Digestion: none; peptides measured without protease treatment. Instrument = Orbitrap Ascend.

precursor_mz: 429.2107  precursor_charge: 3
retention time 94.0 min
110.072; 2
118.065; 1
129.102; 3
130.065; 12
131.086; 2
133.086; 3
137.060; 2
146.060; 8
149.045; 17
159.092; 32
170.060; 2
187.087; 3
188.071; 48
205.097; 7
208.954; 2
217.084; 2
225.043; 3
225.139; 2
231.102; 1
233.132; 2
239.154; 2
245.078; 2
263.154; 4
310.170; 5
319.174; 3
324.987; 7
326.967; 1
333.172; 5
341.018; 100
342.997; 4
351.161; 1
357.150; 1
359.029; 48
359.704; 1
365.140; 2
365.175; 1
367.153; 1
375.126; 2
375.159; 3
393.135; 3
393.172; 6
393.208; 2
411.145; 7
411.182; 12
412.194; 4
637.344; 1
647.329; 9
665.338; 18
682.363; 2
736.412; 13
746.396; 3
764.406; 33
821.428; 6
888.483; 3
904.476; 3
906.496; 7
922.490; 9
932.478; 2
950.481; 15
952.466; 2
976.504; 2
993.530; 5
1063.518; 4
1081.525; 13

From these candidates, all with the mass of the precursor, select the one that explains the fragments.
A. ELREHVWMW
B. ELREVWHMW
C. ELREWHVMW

A, that is, ELREHVWMW.

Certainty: 98%
Peak assignments: imm(H) at 110.072, imm(W) at 159.092, y1-H2O at 187.087, y1 at 205.097, b5++ at 333.172, a5 at 637.344, b5-H2O at 647.329, b5 at 665.338, a6 at 736.412, b6-H2O at 746.396, b6 at 764.406, a7 at 922.490, b7-H2O at 932.478, b7 at 950.481, b8-H2O at 1063.518, b8 at 1081.525